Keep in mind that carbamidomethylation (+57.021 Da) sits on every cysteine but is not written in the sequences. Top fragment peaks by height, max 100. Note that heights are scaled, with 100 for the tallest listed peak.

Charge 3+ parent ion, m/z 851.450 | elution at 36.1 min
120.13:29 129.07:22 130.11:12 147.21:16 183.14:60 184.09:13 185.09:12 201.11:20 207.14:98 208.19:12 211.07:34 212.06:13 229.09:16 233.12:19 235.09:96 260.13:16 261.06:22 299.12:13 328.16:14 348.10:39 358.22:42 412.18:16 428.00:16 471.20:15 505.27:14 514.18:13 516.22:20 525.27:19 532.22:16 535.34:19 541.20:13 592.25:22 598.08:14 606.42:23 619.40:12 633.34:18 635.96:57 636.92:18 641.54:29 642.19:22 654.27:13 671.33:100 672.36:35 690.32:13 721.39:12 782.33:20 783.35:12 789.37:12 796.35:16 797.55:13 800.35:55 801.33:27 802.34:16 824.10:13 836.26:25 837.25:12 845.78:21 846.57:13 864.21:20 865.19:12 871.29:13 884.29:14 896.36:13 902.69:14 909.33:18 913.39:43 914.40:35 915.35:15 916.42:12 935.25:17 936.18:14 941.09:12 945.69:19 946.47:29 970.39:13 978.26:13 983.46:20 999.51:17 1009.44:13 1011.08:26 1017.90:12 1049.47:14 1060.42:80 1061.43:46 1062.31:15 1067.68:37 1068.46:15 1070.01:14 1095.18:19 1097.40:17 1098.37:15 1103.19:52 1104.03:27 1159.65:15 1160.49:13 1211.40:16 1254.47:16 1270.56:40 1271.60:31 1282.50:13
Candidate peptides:
#1 SFLANESIVNNAPIFIEPNSLLK and a sodium ion in place of a proton (+21.982 Da), position not fixed by the fragments	0.90
Source protein: DNA-binding protein modulo (mod, P13469)
Protein positions: 469-491
Organism: Drosophila melanogaster
Measured neutral mass: 2551.328 Da
What each peak is: 120.13 immonium F | 147.21 y1 | 207.14 a2 | 235.09 b2 | 260.13 y2 | 348.10 b3 | 606.42 b11^2+ | 635.96 y11^2+ | 654.27 y6-NH3 | 671.33 y6 | 672.36 y6 M+1 | 690.32 b13^2+ | 782.33 y7-H2O | 783.35 y7-H2O M+1 | 800.35 y7 | 801.33 y7 M+1 | 884.29 b8 | 913.39 y8 | 935.25 y17^2+ | 983.46 b9 | 1060.42 y9 | 1061.43 y9 M+1 | 1067.68 y19^2+ | 1097.40 b10 | 1098.37 b10 M+1 | 1103.19 y20^2+ | 1159.65 y21^2+ | 1211.40 b11 | 1270.56 y11 | 1271.60 y11 M+1 | 1282.50 b12

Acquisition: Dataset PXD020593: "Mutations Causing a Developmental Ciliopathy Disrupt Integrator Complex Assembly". The study covers Drosophila melanogaster and Homo sapiens. Proteolysis: trypsin. MS/MS acquired on Orbitrap Fusion. Fragment masses are of low resolution, good to about 0.5 m/z.